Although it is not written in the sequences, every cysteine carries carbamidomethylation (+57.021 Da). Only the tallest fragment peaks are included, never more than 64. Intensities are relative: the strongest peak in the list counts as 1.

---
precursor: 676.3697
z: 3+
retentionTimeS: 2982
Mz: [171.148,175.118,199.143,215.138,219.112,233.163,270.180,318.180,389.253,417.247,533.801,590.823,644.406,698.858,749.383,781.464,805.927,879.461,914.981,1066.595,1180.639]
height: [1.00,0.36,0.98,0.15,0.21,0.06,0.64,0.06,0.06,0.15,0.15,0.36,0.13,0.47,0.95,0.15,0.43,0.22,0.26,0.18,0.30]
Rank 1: VVAFITSEGGPTSHTAILAR
Posterior probability: 99%
Chemical formula: C90H147N25O28 | Calculated monoisotopic mass: 2026.0847 Da | Precursor error: +1.2 ppm | Matched intensity: 99% | Bond coverage: 10 of 19 | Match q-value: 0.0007 | Measured neutral mass: 2026.087 Da | Order not fixed by the main ion series: S7-E8, P11-S13, T15-A19
Ions assigned: a2 171.148; y1 175.118; b2 199.143; internal IT 215.138; internal AF 219.112; b3 270.180; internal VAF 318.180; a4 389.253; b4 417.247; y10(2+) 533.801; y12(2+) 590.823; y6 644.406; y14(2+) 698.858; y15(2+) 749.383; y7 781.464; y16(2+) 805.927; y17(2+) 879.461; y18(2+) 914.981; y10 1066.595; y12 1180.639

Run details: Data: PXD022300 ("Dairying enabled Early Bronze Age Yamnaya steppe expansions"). Conditions of this sample: organism: Homo sapiens; material: dental calculus (ancient). The peptides come from proteins digested with trypsin. Run on Q Exactive HF.